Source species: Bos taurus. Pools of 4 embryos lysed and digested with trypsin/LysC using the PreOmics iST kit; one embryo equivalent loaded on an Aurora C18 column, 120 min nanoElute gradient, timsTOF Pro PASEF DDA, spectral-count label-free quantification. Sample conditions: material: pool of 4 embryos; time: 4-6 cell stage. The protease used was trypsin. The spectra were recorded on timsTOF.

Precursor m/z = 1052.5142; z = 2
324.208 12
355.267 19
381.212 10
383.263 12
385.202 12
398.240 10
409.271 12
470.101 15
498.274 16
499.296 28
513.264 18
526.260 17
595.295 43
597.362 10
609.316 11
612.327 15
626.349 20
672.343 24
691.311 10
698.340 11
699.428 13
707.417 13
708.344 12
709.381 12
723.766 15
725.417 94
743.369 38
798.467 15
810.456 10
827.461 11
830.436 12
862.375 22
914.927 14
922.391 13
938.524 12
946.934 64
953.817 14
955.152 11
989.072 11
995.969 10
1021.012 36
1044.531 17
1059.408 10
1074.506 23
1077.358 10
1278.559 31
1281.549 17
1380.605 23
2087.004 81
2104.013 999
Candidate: IVGLDQVTGM(ox)TETAFGSAYK (confidence 0.90)
Mods: oxidation on M10
Formula: C92H146N22O32S
Theoretical neutral mass: 2103.0194 Da
Precursor error: -2.6 ppm
Protein: Myosin-10 (MYH10, Q27991)
Location: 625-644
Taxon: Bos taurus
Observed mass: 2103.014 Da
Assigned peaks: a4 355.267, y3 381.212, b4 383.263, b6-NH3 609.316, b6 626.349, b7 725.417, y7 743.369, y19²⁺ 995.969, y10 1074.506, y12 1278.559, p 2104.013